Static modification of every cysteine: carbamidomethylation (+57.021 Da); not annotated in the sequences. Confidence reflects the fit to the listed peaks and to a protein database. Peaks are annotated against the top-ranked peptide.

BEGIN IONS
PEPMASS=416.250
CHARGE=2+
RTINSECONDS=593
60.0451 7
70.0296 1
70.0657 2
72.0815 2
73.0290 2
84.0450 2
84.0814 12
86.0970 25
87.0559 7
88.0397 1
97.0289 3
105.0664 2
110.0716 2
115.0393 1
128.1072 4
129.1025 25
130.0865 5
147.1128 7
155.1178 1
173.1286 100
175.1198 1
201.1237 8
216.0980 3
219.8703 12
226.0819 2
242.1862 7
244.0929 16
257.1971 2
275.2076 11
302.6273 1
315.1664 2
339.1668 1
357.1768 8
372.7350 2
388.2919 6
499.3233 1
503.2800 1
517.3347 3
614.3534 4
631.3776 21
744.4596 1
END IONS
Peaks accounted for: 147.1128 y(1), 275.2076 y(2), 388.2919 y(3), 517.3347 y(4), 631.3776 y(5), 744.4596 y(6), 372.7350 y(6)(2+), 201.1237 b(2), 315.1664 b(3), 129.1025 y(1)-H2O, 130.0865 y(1)-NH3, 257.1971 y(2)-H2O, 499.3233 y(4)-H2O, 614.3534 y(5)-NH3, 60.0451 a(1), 173.1286 a(2), 216.0980 internal-NE-CO, 226.0819 internal-NE-H2O, 242.1862 internal-LK, 244.0929 internal-NE, 339.1668 internal-INE-H2O, 357.1768 internal-INE, 84.0450 imm E-H2O, 84.0814 imm K-NH3, 86.0970 imm L/I, 87.0559 imm N
Interpretation: SINELKK, probability 0.98
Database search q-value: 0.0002; Precursor neutral mass: 830.485 Da; Residues whose order the peaks leave open: none

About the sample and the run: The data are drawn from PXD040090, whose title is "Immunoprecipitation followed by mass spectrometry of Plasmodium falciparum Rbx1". Organism of origin: Plasmodium falciparum 3D7. Sample conditions: treatment: Myc-Trap immunoprecipitation; extract: anti-Myc immunoprecipitate eluate. Cleavage enzyme: trypsin. Acquisition details: instrument Q Exactive HF, fragmentation HCD.